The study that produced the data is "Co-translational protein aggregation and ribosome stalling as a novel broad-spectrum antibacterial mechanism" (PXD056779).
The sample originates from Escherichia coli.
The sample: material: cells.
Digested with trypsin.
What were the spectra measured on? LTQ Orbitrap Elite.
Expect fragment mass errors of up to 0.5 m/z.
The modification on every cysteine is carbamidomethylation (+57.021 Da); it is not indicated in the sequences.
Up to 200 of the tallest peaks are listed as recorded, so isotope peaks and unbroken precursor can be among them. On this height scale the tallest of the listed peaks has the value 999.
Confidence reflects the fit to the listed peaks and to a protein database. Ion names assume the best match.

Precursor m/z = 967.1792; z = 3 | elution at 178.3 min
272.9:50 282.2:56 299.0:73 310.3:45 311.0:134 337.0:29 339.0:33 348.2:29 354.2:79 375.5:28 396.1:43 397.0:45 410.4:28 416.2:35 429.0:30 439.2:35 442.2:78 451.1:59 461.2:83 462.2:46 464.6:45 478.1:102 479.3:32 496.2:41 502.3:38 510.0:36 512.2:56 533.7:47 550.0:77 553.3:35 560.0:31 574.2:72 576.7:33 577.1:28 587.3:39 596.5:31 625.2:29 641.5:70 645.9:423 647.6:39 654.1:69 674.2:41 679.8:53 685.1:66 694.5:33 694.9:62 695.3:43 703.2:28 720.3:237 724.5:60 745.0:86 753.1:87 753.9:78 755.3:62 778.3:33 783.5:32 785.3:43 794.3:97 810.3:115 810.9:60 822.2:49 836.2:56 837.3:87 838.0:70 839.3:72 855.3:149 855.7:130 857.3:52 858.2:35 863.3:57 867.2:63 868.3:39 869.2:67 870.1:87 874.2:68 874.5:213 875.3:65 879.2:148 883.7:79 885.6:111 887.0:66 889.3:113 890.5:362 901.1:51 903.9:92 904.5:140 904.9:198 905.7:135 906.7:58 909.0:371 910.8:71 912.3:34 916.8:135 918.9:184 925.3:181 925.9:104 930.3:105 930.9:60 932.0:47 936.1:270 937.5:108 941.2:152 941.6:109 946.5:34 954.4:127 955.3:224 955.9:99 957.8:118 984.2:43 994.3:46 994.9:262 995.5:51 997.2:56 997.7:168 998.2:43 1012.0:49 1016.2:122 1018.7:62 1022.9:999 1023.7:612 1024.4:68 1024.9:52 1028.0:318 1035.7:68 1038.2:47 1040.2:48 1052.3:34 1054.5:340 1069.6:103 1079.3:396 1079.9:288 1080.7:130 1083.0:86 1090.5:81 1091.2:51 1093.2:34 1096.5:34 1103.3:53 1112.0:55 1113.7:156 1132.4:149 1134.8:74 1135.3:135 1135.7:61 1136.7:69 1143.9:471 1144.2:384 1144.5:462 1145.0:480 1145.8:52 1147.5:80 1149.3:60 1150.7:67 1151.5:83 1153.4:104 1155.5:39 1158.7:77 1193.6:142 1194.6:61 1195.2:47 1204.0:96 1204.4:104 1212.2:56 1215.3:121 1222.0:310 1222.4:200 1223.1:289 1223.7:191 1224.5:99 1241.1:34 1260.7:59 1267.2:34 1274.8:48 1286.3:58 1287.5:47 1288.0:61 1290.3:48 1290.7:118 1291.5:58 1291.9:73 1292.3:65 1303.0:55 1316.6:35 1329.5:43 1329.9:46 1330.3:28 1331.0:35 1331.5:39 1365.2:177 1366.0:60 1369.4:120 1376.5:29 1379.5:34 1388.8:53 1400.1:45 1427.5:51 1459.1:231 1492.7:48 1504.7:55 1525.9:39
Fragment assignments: 645.9 y11²⁺, 720.3 y20³⁺, 753.1 y13²⁺, 855.3 b9, 918.9 b19²⁺, 994.9 y18²⁺, 1022.9 y19²⁺, 1079.3 y20²⁺, 1143.9 y21²⁺, 1193.6 y10, 1194.6 y10 M+1, 1204.0 b24²⁺, 1222.0 y23²⁺, 1290.7 y11, 1365.2 y26²⁺, 1504.7 y13
Possible identities:
1) VAASQGVELGAGIEIVDPEVVRESYVGR, 0.90
Calculated mass: 2898.5087 Da
Bond coverage: 11 of 27
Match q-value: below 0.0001
Observed mass: 2898.516 Da
Order not shown by the fragments: V1-A2, A3-Q5, G6-V7, A11-I15, V16-D17, V20-S24, Y25-R28